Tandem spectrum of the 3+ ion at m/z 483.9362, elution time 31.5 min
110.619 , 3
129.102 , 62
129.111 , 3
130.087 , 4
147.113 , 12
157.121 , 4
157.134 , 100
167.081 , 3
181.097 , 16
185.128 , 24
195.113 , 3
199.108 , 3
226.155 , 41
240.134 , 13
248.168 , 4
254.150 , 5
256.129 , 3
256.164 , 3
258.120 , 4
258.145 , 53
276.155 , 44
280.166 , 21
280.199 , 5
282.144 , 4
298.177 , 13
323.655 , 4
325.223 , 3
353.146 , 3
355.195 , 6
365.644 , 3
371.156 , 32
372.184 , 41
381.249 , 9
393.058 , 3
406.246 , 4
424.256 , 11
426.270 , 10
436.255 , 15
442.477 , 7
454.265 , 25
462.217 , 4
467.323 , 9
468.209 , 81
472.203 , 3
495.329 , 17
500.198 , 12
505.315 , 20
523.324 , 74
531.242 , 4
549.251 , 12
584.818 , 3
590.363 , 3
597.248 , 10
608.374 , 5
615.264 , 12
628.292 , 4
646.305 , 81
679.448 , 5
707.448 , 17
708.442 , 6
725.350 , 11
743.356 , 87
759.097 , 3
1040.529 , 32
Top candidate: AIPKPTVPPSADEK [near certain]
Molecular formula: C65H108N16O21
Precursor mass error: -0.5 ppm
Bond coverage: 10 of 13
Protein: AF4/FMR2 family member 4 (AFF4, Q9UHB7)
Protein positions: 76-89
Organism: Homo sapiens
Ions assigned:
110.619 , 3 <none>
129.102 , 62 <y1-H2O>
129.111 , 3 <none>
130.087 , 4 <y1-NH3>
147.113 , 12 <y1>
157.121 , 4 <none>
157.134 , 100 <a2>
167.081 , 3 <none>
181.097 , 16 <int PT-H2O>
185.128 , 24 <b2>
195.113 , 3 <int PP>
199.108 , 3 <int PT>
226.155 , 41 <int PK>
240.134 , 13 <none>
248.168 , 4 <none>
254.150 , 5 <none>
256.129 , 3 <int PSA>
256.164 , 3 <none>
258.120 , 4 <none>
258.145 , 53 <y2-H2O>
276.155 , 44 <y2>
280.166 , 21 <int PTV-H2O>
280.199 , 5 <none>
282.144 , 4 <int PPS>
298.177 , 13 <int PTV>
323.655 , 4 <y6^2+>
325.223 , 3 <none>
353.146 , 3 <none>
355.195 , 6 <none>
365.644 , 3 <none>
371.156 , 32 <int PSAD>
372.184 , 41 <y7^2+>
381.249 , 9 <none>
393.058 , 3 <none>
406.246 , 4 <none>
424.256 , 11 <int PKPT>
426.270 , 10 <int KPTV>
436.255 , 15 <none>
442.477 , 7 <none>
454.265 , 25 <none>
462.217 , 4 <y4>
467.323 , 9 <none>
468.209 , 81 <int PPSAD>
472.203 , 3 <none>
495.329 , 17 <none>
500.198 , 12 <int PSADE>
505.315 , 20 <none>
523.324 , 74 <int PKPTV>
531.242 , 4 <y5-H2O>
549.251 , 12 <y5>
584.818 , 3 <y11^2+>
590.363 , 3 <b6-H2O>
597.248 , 10 <int PPSADE>
608.374 , 5 <b6>
615.264 , 12 <none>
628.292 , 4 <y6-H2O>
646.305 , 81 <y6>
679.448 , 5 <a7>
707.448 , 17 <b7>
708.442 , 6 <none>
725.350 , 11 <y7-H2O>
743.356 , 87 <y7>
759.097 , 3 <none>
1040.529 , 32 <y10>

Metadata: The origin of the sample is Homo sapiens. For these spectra the fragmentation method was HCD.